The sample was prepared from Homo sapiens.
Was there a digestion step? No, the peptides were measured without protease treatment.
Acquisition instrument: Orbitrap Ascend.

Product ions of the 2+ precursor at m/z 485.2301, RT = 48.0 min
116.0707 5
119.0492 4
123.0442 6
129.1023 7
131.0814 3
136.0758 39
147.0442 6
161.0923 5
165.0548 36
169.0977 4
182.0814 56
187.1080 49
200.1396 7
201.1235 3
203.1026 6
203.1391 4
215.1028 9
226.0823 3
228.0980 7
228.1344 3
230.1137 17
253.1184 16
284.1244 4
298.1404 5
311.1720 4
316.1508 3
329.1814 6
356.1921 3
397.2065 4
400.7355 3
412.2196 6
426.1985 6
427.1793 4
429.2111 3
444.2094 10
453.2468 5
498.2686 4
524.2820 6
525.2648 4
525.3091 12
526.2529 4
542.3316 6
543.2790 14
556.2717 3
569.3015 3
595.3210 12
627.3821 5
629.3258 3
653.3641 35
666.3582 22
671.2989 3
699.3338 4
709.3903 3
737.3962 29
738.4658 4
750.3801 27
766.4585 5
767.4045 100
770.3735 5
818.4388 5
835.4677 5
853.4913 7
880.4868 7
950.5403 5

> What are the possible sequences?
#1 DVTQVSSAY - almost certain

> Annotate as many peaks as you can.
- y1, 182.0814
- y2, 253.1184
- y4, 427.1793
- y5, 526.2529
- b2, 215.1028
- b3, 316.1508
- b4, 444.2094
- b5, 543.2790
- b3-18, 298.1404
- b4-18, 426.1985
- b5-18, 525.2648
- b7-18, 699.3338
- b8-18, 770.3735
- a2, 187.1080
- internal VTQ-18, 311.1720
- internal VTQ, 329.1814
- immonium Y, 136.0758

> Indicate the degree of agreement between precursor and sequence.
By calculation the m/z is 485.2298, which means an error of +0.6 ppm.

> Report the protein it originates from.
Src substrate cortactin (CTTN, Q14247), residues 326 to 334.